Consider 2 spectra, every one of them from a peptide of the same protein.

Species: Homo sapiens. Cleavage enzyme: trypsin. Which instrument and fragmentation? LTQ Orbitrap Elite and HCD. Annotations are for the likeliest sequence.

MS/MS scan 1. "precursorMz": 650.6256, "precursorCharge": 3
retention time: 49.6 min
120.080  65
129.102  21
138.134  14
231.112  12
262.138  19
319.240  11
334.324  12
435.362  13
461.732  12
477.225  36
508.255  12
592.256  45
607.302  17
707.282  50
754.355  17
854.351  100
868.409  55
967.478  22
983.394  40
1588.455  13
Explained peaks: y(2) +DK (262.138), y(4) +SQ (477.225), y(5) +D (592.256), y(6) +D (707.282), y(7) +F (854.351), y(8) +E (983.394), b(6) (607.302), b(7) +F (754.355), b(8) +N (868.409), b(9) +V (967.478), y(1)-H2O (129.102), imm. F (120.080)
Likeliest peptide: LNNGHAFNVEFDDSQDK - 99%

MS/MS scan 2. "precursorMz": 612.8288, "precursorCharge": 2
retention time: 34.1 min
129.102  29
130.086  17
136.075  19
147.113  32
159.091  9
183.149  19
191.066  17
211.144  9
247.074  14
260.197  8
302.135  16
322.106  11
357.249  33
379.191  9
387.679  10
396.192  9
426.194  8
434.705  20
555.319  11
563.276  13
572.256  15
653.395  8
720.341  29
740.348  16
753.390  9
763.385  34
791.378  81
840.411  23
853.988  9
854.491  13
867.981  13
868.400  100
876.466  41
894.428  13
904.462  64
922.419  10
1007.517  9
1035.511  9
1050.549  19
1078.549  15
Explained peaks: y(1) +K (147.113), y(2) +L (260.197), y(3) +P (357.249), y(6) +PAQ (653.395), y(9)^2 +NWR (555.319), b(4) (572.256), b(6) +PA (740.348), b(7) +Q (868.400), b(7)^2 (434.705), b(9) +PL (1078.549), y(1)-H2O (129.102), y(1)-NH3 (130.086), b(7)-NH3^2 (426.194), a(7) (840.411), a(9) (1050.549), imm. W (159.091)
Likeliest peptide: DNWRPAQPLK - 99%

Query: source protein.
Carbonic anhydrase 2 (CA2, P00918).

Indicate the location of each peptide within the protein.
LNNGHAFNVEFDDSQDK (60-76), DNWRPAQPLK (242-251).

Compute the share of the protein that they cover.
The protein has 260 residues and they cover 27 of them (10%).